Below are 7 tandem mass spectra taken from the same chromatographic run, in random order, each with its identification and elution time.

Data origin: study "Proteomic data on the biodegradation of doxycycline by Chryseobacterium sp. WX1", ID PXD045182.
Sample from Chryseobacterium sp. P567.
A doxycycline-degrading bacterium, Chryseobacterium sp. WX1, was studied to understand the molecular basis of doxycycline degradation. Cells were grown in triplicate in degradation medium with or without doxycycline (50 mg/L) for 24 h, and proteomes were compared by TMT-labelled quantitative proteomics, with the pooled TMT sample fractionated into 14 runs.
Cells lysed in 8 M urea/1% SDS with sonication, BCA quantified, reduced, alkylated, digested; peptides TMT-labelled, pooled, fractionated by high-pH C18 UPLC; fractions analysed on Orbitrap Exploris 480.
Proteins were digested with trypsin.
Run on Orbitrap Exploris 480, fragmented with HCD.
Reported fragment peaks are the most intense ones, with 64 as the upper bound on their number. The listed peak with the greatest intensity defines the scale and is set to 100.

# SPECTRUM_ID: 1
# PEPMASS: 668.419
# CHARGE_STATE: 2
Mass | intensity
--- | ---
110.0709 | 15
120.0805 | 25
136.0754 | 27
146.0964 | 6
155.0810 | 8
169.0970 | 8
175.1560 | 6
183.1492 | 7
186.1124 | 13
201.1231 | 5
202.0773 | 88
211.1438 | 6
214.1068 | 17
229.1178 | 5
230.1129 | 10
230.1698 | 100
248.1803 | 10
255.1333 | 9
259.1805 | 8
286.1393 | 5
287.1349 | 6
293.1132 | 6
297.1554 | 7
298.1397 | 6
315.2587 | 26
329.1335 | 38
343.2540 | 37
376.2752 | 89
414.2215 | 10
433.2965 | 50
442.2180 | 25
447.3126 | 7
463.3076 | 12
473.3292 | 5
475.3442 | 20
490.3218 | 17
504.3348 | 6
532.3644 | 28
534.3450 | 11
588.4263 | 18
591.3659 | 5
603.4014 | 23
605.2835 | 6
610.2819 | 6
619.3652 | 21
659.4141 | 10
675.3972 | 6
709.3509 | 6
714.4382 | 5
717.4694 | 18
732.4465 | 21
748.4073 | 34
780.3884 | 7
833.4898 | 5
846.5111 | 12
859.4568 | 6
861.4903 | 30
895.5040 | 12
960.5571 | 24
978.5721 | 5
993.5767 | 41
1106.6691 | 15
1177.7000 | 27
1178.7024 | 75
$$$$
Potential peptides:
* [TMT6plex]-LFEELVK[TMT6plex], confident
Peaks accounted for:
y1 +K[TMT6plex]	376.2752
y2 +V	475.3442
y3 +L	588.4263
y4 +E	717.4694
y5 +E	846.5111
y6 +F	993.5767
b1 +[TMT6plex]-L	343.2540
b2 +F	490.3218
b3 +E	619.3652
b4 +E	748.4073
b5 +L	861.4903
b6 +V	960.5571
a1	315.2587
a3	591.3659
a5	833.4898
prec-H2O++	659.4141
immonium F	120.0805
tag ion	230.1698
RT: 41.2 min

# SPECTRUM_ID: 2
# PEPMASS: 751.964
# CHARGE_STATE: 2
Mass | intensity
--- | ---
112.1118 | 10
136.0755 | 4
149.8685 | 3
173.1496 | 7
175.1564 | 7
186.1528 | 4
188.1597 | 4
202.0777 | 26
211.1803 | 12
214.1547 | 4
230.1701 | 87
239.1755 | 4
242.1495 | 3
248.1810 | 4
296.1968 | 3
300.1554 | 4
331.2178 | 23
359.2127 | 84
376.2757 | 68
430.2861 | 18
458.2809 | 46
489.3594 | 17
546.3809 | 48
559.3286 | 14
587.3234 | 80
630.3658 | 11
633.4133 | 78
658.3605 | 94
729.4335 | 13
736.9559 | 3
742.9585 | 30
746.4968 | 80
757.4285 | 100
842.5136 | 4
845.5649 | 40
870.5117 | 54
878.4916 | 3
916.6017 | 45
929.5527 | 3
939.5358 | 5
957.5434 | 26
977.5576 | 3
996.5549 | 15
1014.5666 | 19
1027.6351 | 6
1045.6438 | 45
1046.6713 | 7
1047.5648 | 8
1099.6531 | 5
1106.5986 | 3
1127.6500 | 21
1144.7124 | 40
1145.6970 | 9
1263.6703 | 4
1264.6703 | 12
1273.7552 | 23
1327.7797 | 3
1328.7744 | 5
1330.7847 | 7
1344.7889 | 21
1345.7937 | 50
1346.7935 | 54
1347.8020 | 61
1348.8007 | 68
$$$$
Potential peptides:
* [TMT6plex]-EVEAVLSGLK[TMT6plex], confident
Peaks accounted for:
y1 +K[TMT6plex]	376.2757
y2 +L	489.3594
y3 +G	546.3809
y4 +S	633.4133
y5 +L	746.4968
y6 +V	845.5649
y7 +A	916.6017
y8 +E	1045.6438
y9 +V	1144.7124
b1 +[TMT6plex]-E	359.2127
b2 +V	458.2809
b3 +E	587.3234
b4 +A	658.3605
b5 +V	757.4285
b6 +L	870.5117
b7 +S	957.5434
b8 +G	1014.5666
b9 +L	1127.6500
y8-H2O	1027.6351
b7-H2O	939.5358
b8-H2O	996.5549
a1	331.2178
a2	430.2861
a3	559.3286
a4	630.3658
a5	729.4335
a6	842.5136
a7	929.5527
a9	1099.6531
prec-H2O++	742.9585
int. VEA	300.1554
tag ion	230.1701
RT: 38.6 min

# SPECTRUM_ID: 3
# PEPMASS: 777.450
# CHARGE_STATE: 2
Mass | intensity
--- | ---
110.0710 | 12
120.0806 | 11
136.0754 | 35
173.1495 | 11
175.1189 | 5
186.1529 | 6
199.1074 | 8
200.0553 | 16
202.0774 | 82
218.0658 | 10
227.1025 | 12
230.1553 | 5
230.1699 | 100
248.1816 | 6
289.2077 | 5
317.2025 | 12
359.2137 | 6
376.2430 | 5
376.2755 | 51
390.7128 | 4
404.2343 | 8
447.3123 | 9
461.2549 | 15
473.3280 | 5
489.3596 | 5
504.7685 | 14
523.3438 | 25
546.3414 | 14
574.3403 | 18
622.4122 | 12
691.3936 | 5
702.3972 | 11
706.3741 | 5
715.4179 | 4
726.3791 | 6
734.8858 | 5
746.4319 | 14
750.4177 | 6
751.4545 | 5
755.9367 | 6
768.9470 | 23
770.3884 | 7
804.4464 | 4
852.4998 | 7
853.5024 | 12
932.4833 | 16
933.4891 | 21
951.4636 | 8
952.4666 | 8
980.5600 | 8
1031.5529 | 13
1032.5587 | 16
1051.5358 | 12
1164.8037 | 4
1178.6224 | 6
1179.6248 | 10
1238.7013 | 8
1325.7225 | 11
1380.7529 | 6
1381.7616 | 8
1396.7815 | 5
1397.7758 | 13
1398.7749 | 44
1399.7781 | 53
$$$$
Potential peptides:
* [TMT6plex]-SSGIQTEVFK[TMT6plex], confident
Peaks accounted for:
y1 +K[TMT6plex]	376.2755
y2 +F	523.3438
y3 +V	622.4122
y4 +E	751.4545
y5 +T	852.4998
y6 +Q	980.5600
b1 +[TMT6plex]-S	317.2025
b2 +S	404.2343
b3 +G	461.2549
b4 +I	574.3403
b5 +Q	702.3972
b7 +TE	932.4833
b8 +V	1031.5529
b9 +F	1178.6224
a1	289.2077
a2	376.2430
a4	546.3414
immonium F	120.0806
tag ion	230.1699
b8 M+1	1032.5587
RT: 30.4 min

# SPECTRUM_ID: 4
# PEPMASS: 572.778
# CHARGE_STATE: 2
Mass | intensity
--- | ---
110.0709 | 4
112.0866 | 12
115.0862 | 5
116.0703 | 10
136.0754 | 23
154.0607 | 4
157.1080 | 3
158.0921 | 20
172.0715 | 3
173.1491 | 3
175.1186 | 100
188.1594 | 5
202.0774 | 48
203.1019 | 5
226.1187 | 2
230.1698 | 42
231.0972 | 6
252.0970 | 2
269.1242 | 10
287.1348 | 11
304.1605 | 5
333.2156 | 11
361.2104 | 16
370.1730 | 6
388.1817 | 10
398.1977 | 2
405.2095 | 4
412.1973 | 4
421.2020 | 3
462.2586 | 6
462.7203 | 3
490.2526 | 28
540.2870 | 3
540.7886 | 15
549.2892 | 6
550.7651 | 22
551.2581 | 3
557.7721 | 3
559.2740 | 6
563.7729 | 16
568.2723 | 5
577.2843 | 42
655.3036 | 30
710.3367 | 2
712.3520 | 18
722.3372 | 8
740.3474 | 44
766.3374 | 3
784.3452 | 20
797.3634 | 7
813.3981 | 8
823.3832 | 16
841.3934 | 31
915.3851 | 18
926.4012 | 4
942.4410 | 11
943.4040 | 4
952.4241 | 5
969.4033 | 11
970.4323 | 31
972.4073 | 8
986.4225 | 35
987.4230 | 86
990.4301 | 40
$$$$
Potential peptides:
* [TMT6plex]-MESYTER, confident
Peaks accounted for:
y1 +R	175.1186
y2 +E	304.1605
y3 +T	405.2095
y4 +Y	568.2723
y5 +S	655.3036
y6 +E	784.3452
b1 +[TMT6plex]-M	361.2104
b2 +E	490.2526
b3 +S	577.2843
b4 +Y	740.3474
b5 +T	841.3934
b6 +E	970.4323
y1-H2O	157.1080
y1-NH3	158.0921
y2-NH3	287.1348
y3-NH3	388.1817
y6-H2O	766.3374
b3-H2O	559.2740
b4-H2O	722.3372
b5-H2O	823.3832
b6-H2O	952.4241
a1	333.2156
a2	462.2586
a3	549.2892
a4	712.3520
a5	813.3981
a6	942.4410
prec-H2O++	563.7729
int. TE-CO	203.1019
int. TE	231.0972
immonium R-NH3	112.0866
immonium Y	136.0754
tag ion	230.1698
RT: 16.0 min

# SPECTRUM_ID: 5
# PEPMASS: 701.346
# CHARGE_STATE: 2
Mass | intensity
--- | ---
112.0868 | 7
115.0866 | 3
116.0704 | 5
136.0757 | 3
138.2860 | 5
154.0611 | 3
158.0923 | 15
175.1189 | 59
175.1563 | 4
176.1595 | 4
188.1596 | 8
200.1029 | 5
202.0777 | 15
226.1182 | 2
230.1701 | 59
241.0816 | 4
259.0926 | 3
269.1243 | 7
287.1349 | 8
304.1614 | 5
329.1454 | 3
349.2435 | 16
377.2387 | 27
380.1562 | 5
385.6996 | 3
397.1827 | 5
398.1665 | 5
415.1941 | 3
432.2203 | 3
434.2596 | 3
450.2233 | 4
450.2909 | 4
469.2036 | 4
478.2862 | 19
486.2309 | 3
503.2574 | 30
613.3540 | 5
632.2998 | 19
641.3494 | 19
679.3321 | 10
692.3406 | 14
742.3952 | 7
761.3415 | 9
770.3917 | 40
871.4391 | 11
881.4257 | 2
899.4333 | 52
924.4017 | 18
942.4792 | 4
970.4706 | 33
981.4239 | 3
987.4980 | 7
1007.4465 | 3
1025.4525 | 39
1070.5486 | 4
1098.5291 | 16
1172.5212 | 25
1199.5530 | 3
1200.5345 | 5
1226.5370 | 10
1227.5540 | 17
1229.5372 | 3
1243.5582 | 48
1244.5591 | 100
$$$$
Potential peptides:
* [TMT6plex]-FTYEEAQER, confident
Peaks accounted for:
y1 +R	175.1189
y2 +E	304.1614
y3 +Q	432.2203
y4 +A	503.2574
y5 +E	632.2998
y6 +E	761.3415
y7 +Y	924.4017
y8 +T	1025.4525
b1 +[TMT6plex]-F	377.2387
b2 +T	478.2862
b3 +Y	641.3494
b4 +E	770.3917
b5 +E	899.4333
b6 +A	970.4706
b7 +Q	1098.5291
y1-NH3	158.0923
y2-NH3	287.1349
y3-NH3	415.1941
y4-NH3	486.2309
y8-H2O	1007.4465
b5-H2O	881.4257
a1	349.2435
a2	450.2909
a3	613.3540
a4	742.3952
a5	871.4391
a6	942.4792
prec-H2O++	692.3406
int. AQ	200.1029
int. EE-H2O	241.0816
int. EE	259.0926
int. EAQ	329.1454
immonium R-NH3	112.0868
immonium Y	136.0757
tag ion	230.1701
RT: 21.7 min

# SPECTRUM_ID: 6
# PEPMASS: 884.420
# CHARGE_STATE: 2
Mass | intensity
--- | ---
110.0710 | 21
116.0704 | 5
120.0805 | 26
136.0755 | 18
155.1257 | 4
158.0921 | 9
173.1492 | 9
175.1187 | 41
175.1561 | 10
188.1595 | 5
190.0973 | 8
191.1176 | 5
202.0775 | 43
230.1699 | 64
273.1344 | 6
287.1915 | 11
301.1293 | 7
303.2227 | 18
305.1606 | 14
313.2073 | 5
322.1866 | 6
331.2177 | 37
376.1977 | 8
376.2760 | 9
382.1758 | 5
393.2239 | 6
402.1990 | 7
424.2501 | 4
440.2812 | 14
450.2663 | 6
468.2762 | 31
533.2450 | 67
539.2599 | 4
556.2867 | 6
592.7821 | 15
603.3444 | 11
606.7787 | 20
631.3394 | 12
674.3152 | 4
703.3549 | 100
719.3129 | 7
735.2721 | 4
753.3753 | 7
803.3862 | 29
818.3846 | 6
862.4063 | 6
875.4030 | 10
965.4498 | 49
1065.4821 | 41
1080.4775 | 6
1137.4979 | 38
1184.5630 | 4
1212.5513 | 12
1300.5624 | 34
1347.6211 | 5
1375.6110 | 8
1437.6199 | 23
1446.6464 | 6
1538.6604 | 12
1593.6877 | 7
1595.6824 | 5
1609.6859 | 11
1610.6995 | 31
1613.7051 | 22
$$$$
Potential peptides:
* [TMT6plex]-THYGDFDFYAFR, confident
Peaks accounted for:
y1 +R	175.1187
y2 +F	322.1866
y3 +A	393.2239
y4 +Y	556.2867
y5 +F	703.3549
y6 +D	818.3846
y7 +F	965.4498
y8 +D	1080.4775
y9 +G	1137.4979
y10 +Y	1300.5624
y11 +H	1437.6199
y11++	719.3129
b1 +[TMT6plex]-T	331.2177
b2 +H	468.2762
b3 +Y	631.3394
b5 +GD	803.3862
b7 +FD	1065.4821
b7++	533.2450
b8 +F	1212.5513
b8++	606.7787
b9 +Y	1375.6110
b10 +A	1446.6464
y1-NH3	158.0921
y2-NH3	305.1606
y3-NH3	376.1977
y4-NH3	539.2599
b2-H2O	450.2663
a1	303.2227
a2	440.2812
a3	603.3444
a8	1184.5630
a9	1347.6211
int. HY-CO	273.1344
int. HY	301.1293
int. FYA	382.1758
immonium H	110.0710
immonium F	120.0805
immonium Y	136.0755
tag ion	230.1699
RT: 35.2 min

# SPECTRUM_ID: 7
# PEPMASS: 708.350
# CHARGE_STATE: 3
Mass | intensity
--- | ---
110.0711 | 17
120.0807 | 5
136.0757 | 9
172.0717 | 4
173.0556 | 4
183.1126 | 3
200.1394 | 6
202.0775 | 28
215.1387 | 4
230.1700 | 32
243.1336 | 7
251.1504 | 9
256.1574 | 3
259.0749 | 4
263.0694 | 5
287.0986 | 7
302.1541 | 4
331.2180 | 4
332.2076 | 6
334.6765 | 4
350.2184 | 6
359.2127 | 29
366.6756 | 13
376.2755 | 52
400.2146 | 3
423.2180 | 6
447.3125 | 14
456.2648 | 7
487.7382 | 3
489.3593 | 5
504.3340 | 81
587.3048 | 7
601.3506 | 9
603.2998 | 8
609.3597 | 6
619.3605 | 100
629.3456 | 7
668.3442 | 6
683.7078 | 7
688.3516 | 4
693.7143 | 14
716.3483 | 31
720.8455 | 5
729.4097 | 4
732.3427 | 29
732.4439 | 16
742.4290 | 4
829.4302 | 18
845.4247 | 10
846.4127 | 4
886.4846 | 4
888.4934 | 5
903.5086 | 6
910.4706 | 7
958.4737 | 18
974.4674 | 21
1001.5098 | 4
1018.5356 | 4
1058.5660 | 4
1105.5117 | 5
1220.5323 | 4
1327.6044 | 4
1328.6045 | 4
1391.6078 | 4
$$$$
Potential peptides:
* [TMT6plex]-EPM[Oxidation]ELEMDGNIDGAK[TMT6plex], confident
Peaks accounted for:
y1 +K[TMT6plex]	376.2755
y2 +A	447.3125
y3 +G	504.3340
y4 +D	619.3605
y5 +I	732.4439
y7 +GN	903.5086
y8 +D	1018.5356
b1 +[TMT6plex]-E	359.2127
b2 +P	456.2648
b3 +M[Oxidation]	603.2998
b4 +E	732.3427
b5 +L	845.4247
b6 +E	974.4674
b7 +M	1105.5117
b8 +D	1220.5323
b10 +GN	1391.6078
y4-H2O	601.3506
y7-NH3	886.4846
y8-NH3	1001.5098
b4-CH4SO	668.3442
b6-CH4SO	910.4706
b10-CH4SO	1327.6044
a1	331.2180
int. GN	172.0717
int. DG	173.0556
int. EL-CO	215.1387
int. EL	243.1336
int. DGN	287.0986
tag ion	230.1700
b10-CH4SO M+1	1328.6045
RT: 32.3 min